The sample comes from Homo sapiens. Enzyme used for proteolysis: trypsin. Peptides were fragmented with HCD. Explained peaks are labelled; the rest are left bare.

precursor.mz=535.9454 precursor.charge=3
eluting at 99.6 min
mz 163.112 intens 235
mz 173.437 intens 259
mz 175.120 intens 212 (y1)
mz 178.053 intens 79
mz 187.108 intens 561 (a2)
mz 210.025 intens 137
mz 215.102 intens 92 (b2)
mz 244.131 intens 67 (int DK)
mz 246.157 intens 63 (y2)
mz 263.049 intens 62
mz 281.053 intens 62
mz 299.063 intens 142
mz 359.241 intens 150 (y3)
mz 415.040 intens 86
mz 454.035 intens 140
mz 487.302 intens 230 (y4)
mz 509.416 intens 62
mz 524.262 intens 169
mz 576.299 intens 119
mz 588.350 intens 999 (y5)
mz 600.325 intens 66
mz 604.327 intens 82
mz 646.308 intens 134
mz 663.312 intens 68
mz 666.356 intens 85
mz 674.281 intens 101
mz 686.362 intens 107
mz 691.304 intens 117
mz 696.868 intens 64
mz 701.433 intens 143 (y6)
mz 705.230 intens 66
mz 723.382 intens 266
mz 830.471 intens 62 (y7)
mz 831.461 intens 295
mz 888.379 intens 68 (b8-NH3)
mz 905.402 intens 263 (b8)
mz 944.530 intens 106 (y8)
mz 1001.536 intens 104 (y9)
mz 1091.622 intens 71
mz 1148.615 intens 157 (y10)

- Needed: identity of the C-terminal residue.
  Residue: arginine (R).

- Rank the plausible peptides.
  1. DVDKFGNEITQLAR - 0.99